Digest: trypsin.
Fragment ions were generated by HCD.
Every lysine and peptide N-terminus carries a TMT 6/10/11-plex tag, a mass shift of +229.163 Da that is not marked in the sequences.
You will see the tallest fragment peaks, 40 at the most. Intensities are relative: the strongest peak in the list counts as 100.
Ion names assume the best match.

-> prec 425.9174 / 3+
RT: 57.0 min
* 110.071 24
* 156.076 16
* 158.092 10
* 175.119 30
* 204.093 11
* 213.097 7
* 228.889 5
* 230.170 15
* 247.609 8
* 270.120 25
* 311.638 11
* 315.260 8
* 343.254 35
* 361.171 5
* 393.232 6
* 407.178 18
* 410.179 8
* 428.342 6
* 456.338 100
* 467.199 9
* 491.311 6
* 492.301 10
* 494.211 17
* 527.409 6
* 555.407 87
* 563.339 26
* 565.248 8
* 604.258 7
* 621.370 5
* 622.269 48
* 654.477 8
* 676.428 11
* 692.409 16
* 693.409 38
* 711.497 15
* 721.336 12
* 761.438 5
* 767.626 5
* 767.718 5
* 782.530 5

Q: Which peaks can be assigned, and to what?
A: {"156.076": "y1", "213.097": "y2", "270.120": "y3", "407.178": "y4", "204.093": "y4(2+)", "494.211": "y5", "247.609": "y5(2+)", "565.248": "y6", "622.269": "y7", "311.638": "y7(2+)", "721.336": "y8", "361.171": "y8(2+)", "343.254": "b1", "456.338": "b2", "555.407": "b3", "654.477": "b4", "711.497": "b5", "782.530": "b6", "604.258": "y7-H2O", "315.260": "a1", "428.342": "a2", "527.409": "a3", "110.071": "imm. H", "230.170": "cleaved tag"}

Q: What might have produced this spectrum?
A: IIVVGASHGGH [99%]

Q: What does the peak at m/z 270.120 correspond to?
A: m/z: 270.120 | Ion: y3 | Description: the last 3 residues (GGH), charge 1+

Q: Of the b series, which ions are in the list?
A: b1, b2, b3, b4, b5 and b6.